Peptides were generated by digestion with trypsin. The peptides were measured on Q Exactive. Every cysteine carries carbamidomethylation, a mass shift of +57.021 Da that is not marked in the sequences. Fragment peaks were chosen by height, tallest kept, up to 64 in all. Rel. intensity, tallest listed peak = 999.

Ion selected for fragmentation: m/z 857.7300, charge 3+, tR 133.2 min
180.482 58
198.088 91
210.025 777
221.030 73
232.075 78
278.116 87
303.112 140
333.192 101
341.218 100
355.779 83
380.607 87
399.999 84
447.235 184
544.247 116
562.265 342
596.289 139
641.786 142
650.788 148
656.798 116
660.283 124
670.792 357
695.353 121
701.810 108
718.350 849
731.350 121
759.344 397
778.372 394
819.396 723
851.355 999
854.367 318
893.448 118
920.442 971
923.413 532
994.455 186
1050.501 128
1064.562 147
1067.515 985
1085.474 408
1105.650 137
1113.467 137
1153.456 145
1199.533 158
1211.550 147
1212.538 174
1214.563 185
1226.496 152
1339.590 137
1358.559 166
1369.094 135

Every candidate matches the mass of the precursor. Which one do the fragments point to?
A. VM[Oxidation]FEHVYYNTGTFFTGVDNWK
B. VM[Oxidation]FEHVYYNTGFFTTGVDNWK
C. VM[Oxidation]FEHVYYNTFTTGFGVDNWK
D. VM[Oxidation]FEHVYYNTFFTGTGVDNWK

Option: B; peptide: VM[Oxidation]FEHVYYNTGFFTTGVDNWK.

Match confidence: 0.95
Peak labels: 278.12 [internal YN], 333.19 [y2], 447.24 [y3], 544.25 [y4-H2O], 562.27 [y4], 641.79 [b10-H2O 2+], 650.79 [b10 2+], 660.28 [b5], 670.79 [b11-NH3 2+], 695.35 [b6-CH4SO], 718.35 [y6], 731.35 [a6], 759.34 [b6], 819.40 [y7], 920.44 [y8], 1050.50 [y9-NH3], 1067.52 [y9], 1085.47 [b8], 1199.53 [b9], 1214.56 [y10], 1339.59 [b11-H2O]